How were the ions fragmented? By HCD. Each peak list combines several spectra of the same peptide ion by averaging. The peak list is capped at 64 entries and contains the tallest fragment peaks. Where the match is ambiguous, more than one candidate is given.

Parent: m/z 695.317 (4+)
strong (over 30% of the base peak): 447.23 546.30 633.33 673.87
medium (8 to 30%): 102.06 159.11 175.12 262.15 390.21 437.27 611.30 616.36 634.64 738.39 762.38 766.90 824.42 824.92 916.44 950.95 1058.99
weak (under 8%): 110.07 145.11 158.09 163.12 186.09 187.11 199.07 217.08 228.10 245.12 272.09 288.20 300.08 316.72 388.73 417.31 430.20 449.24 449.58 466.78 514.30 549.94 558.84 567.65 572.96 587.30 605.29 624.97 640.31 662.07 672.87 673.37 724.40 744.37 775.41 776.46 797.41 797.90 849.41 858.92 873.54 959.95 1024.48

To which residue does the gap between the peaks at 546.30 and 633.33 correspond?
The peaks are 87.03 apart, matching serine (S) with residue mass 87.03.

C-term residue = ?
Arginine (R).

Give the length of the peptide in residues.
It contains 22 residues.

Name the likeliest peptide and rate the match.
[+144.1021]-K[+144.1021]FPDRLADDEGDS[+79.9663]DSESVGQSR
Reliability: almost certain, 98%

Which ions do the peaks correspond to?
102.06,immonium E
145.11,intact tag
158.09,y1-NH3
159.11,SV-CO internal
175.12,y1
186.09,GQ internal
187.11,SV internal
199.07,SE-H2O internal
217.08,SE internal
245.12,y2-NH3
262.15,y2
388.73,b4^2
390.21,y3
417.31,b1
430.20,y4-NH3
447.23,y4
449.58,b9^3
466.78,b5^2
546.30,y5
549.94,b12^3
558.84,b7^2
616.36,b8^2
633.33,y6
673.87,b9^2
738.39,b10^2
744.37,y7-H2O
762.38,y7
766.90,b11^2
776.46,b4
824.42,b12^2
824.92,b12^2 isotope
849.41,y8
858.92,b13-H3PO4^2
916.44,b14-H3PO4^2
959.95,b15-H3PO4^2
1024.48,b16-H3PO4^2

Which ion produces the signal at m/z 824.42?
The peak at m/z 824.42 comes from b12^2, that is, the first 12 residues (KFPDRLADDEGD), charge 2+.

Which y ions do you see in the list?
y1, y2, y3, y4, y5, y6, y7 and y8.